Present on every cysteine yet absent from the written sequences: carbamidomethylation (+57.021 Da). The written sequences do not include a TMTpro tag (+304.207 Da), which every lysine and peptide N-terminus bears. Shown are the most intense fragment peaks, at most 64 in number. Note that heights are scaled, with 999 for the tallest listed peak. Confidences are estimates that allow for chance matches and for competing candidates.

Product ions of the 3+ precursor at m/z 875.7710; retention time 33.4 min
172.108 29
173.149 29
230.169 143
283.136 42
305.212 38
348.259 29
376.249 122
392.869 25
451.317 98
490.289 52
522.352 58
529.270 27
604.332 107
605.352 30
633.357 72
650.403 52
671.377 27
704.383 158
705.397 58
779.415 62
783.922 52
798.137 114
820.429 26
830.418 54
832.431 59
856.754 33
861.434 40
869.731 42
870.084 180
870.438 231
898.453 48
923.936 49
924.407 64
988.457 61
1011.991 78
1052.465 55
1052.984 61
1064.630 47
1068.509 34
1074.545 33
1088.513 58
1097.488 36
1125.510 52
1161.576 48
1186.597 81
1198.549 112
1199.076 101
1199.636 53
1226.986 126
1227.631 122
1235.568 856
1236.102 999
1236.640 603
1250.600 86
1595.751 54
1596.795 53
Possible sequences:
- ANNPEQNRLSECEEQAK: fairly high, 90%
Mods: only the fixed ones; Share of listed intensity explained: 18%; Cleavages seen: 9 of 16; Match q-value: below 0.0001; Protein match: Staphylococcal nuclease domain-containing protein 1 (SND1, Q7KZF4)
Labelled peaks:
172.108 29 unknown
173.149 29 unknown
230.169 143 unknown
283.136 42 unknown
305.212 38 tag ion
348.259 29 a1
376.249 122 b1
392.869 25 unknown
451.317 98 y1
490.289 52 b2
522.352 58 y2
529.270 27 unknown
604.332 107 b3
605.352 30 unknown
633.357 72 unknown
650.403 52 y3
671.377 27 unknown
704.383 158 unknown
705.397 58 unknown
779.415 62 b11^2+
783.922 52 unknown
798.137 114 unknown
820.429 26 unknown
830.418 54 b5
832.431 59 unknown
856.754 33 unknown
861.434 40 unknown
869.731 42 unknown
870.084 180 precursor-NH3^3+
870.438 231 unknown
898.453 48 y12^2+
923.936 49 b13^2+
924.407 64 unknown
988.457 61 b14^2+
1011.991 78 unknown
1052.465 55 b15^2+
1052.984 61 unknown
1064.630 47 unknown
1068.509 34 y15^2+
1074.545 33 unknown
1088.513 58 unknown
1097.488 36 unknown
1125.510 52 unknown
1161.576 48 unknown
1186.597 81 unknown
1198.549 112 unknown
1199.076 101 unknown
1199.636 53 unknown
1226.986 126 unknown
1227.631 122 unknown
1235.568 856 unknown
1236.102 999 unknown
1236.640 603 unknown
1250.600 86 unknown
1595.751 54 unknown
1596.795 53 unknown

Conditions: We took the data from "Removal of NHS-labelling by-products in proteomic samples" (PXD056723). Species in the dataset: Homo sapiens and Bos taurus. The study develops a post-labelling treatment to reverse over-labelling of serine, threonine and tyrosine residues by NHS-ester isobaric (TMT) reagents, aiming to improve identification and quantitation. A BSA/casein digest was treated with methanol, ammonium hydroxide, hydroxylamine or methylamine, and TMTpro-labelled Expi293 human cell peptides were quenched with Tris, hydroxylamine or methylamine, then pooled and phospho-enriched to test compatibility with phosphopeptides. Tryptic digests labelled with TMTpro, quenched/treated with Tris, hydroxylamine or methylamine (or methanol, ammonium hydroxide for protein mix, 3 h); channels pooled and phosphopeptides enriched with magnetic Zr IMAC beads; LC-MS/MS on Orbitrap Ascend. Peptides were generated by digestion with trypsin. MS/MS on Orbitrap Ascend, fragmentation by HCD.